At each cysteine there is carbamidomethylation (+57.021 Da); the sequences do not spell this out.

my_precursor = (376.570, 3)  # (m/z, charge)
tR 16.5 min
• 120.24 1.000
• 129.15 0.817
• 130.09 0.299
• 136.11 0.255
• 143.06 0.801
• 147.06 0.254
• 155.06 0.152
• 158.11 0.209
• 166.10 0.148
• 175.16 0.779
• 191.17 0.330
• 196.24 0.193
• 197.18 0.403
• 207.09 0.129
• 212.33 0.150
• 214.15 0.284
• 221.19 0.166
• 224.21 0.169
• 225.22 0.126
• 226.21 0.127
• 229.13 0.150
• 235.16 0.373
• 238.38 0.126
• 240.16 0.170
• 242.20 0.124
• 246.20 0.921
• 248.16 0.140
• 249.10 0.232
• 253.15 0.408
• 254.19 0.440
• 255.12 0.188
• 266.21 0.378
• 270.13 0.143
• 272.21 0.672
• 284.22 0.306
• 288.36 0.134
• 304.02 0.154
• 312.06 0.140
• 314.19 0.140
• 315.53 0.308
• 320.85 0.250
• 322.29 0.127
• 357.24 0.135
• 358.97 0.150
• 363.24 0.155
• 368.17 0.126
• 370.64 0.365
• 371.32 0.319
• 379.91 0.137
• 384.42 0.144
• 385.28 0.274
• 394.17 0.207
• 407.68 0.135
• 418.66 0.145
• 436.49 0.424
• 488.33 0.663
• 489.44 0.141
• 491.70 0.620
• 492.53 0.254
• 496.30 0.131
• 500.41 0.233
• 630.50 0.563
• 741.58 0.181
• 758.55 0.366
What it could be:
1. KQIQK[+14.0157]LEAR, 45%
2. KQLQK[+14.0157]LEAR, 45%
I/L variants: identical fragment masses.
Measured neutral mass: 1126.688 Da
Fragment matches for the leading candidate:
• 120.24 1.000 [none]
• 129.15 0.817 [b2²⁺]
• 130.09 0.299 [none]
• 136.11 0.255 [none]
• 143.06 0.801 [none]
• 147.06 0.254 [none]
• 155.06 0.152 [none]
• 158.11 0.209 [y1-NH3]
• 166.10 0.148 [none]
• 175.16 0.779 [y1]
• 191.17 0.330 [none]
• 196.24 0.193 [none]
• 197.18 0.403 [none]
• 207.09 0.129 [none]
• 212.33 0.150 [none]
• 214.15 0.284 [none]
• 221.19 0.166 [none]
• 224.21 0.169 [none]
• 225.22 0.126 [none]
• 226.21 0.127 [none]
• 229.13 0.150 [a2 or y2-NH3]
• 235.16 0.373 [none]
• 238.38 0.126 [none]
• 240.16 0.170 [b2-NH3]
• 242.20 0.124 [none]
• 246.20 0.921 [y2]
• 248.16 0.140 [none]
• 249.10 0.232 [none]
• 253.15 0.408 [none]
• 254.19 0.440 [none]
• 255.12 0.188 [none]
• 266.21 0.378 [none]
• 270.13 0.143 [none]
• 272.21 0.672 [none]
• 284.22 0.306 [none]
• 288.36 0.134 [none]
• 304.02 0.154 [none]
• 312.06 0.140 [none]
• 314.19 0.140 [none]
• 315.53 0.308 [none]
• 320.85 0.250 [b5²⁺]
• 322.29 0.127 [none]
• 357.24 0.135 [y3-H2O]
• 358.97 0.150 [none]
• 363.24 0.155 [none]
• 368.17 0.126 [none]
• 370.64 0.365 [precursor-H2O³⁺]
• 371.32 0.319 [none]
• 379.91 0.137 [y6²⁺]
• 384.42 0.144 [none]
• 385.28 0.274 [none]
• 394.17 0.207 [none]
• 407.68 0.135 [none]
• 418.66 0.145 [none]
• 436.49 0.424 [y7²⁺]
• 488.33 0.663 [y4]
• 489.44 0.141 [y4 M+1]
• 491.70 0.620 [none]
• 492.53 0.254 [none]
• 496.30 0.131 [none]
• 500.41 0.233 [y8²⁺]
• 630.50 0.563 [y5]
• 741.58 0.181 [none]
• 758.55 0.366 [y6]

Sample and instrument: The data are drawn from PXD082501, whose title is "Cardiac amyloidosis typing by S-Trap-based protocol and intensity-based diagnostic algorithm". Taxonomy: Homo sapiens. Sample details: material: endomyocardial biopsy, amyloid-rich microdissected area; clinical group: cardiac amyloidosis; extract: S-Trap tryptic digest. The proteins had been digested by trypsin. Spectra from Orbitrap Fusion, fragmentation method HCD. Fragment masses are of low resolution, good to about 0.5 m/z.